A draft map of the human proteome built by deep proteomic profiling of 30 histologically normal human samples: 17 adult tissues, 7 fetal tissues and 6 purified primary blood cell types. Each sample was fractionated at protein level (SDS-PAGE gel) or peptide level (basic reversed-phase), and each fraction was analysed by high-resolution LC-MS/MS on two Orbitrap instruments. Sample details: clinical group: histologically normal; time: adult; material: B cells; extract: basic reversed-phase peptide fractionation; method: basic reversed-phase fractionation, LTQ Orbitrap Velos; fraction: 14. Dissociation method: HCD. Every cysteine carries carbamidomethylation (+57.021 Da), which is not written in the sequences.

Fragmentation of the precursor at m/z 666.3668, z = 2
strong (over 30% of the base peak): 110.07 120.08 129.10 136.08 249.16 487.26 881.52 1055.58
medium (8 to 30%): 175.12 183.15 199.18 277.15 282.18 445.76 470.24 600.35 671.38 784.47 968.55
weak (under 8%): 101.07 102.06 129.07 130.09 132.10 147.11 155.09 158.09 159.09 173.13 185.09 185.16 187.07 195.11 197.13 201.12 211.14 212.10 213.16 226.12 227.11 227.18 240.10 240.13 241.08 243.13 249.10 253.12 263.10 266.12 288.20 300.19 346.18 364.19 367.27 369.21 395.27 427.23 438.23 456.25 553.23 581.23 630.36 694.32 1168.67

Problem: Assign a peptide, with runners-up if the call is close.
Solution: YLSSPLALPSQR
Match probability: 99%

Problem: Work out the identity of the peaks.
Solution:
- 136.08: immonium Y
- 249.16: a2
- 881.52: y8
- 1055.58: y10
- 487.26: y4
- 671.38: y6
- 282.18: internal PLA
- 175.12: y1
- 277.15: b2
- 470.24: y4-NH3
- 183.15: internal PL-CO
- 600.35: y5
- 784.47: y7
- 968.55: y9
- 211.14: internal PL
- 201.12: internal LS
- 346.18: b3-H2O
- 173.13: internal LS-CO
- 364.19: b3
- 395.27: internal PLAL
- 101.07: immonium Q
- 1168.67: y11
- 369.21: internal SPLA
- 185.09: internal SP
- 158.09: y1-NH3

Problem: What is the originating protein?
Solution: NF-kappa-B essential modulator (IKBKG, Q9Y6K9), residues 374 to 385.

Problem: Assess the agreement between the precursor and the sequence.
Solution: Calculated m/z: 666.3695; error: -4.1 ppm.

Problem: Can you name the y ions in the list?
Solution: y1, y4, y5, y6, y7, y8, y9, y10 and y11.